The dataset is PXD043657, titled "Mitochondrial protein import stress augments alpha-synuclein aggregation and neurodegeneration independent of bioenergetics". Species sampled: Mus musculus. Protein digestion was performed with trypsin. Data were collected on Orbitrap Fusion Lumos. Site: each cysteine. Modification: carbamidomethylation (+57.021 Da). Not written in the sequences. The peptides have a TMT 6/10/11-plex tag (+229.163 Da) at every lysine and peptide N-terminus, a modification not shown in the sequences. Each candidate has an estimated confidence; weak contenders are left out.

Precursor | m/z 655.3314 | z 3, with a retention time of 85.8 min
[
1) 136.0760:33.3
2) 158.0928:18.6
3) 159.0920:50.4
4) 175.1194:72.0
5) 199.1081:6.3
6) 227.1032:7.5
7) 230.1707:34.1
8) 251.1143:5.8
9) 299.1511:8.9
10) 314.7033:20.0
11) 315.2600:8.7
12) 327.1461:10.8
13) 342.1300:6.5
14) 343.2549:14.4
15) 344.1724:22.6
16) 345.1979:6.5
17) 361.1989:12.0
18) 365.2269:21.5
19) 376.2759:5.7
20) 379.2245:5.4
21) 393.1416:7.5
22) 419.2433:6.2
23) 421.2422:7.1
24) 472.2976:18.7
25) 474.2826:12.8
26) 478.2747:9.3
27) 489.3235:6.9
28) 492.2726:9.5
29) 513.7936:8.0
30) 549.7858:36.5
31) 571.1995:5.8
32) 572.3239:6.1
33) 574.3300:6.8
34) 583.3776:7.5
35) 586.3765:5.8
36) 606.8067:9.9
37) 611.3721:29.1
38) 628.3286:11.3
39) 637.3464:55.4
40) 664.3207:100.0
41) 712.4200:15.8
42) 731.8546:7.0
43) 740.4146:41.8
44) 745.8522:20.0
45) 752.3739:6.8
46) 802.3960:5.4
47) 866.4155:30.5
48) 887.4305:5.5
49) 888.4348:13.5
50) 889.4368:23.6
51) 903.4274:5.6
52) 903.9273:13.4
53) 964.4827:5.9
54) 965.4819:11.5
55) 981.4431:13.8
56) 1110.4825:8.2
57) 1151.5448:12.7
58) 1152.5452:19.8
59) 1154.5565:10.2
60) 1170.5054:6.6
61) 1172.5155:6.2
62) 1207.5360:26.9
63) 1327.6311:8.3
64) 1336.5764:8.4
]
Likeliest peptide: IEREPEDNDYLWR 99%
PTMs: only the fixed ones; Molecular formula: C84[13C]4H131N22[15N]O28; Monoisotopic mass: 1962.9638 Da; Precursor mass error: +4.3 ppm; Bond coverage: 12 of 12; Protein: Anion exchange protein (Slc4a4, E9Q8N8); Taxon: Mus musculus; Measured neutral mass: 1962.972 Da; Stretches of unproven order: none
Assignments:
136.0760,Imm-Y
158.0928,y1-NH3
159.0920,Imm-W
175.1194,y1
199.1081,internal EP-CO
227.1032,internal EP
230.1707,tag ion
314.7033,b3(2+)
315.2600,a1
342.1300,internal PED
343.2549,b1
344.1724,y2-NH3
361.1989,y2
379.2245,b4(2+)
393.1416,internal NDY
472.2976,b2
474.2826,y3
492.2726,b6(2+)
549.7858,b7(2+)
571.1995,internal PEDND
606.8067,b8(2+)
611.3721,b3-NH3
637.3464,y4
664.3207,b9(2+)
740.4146,b4-NH3
745.8522,b10(2+)
752.3739,y5
802.3960,b11(2+)
866.4155,y6
981.4431,y7
1110.4825,y8
1207.5360,y9
1327.6311,b9
1336.5764,y10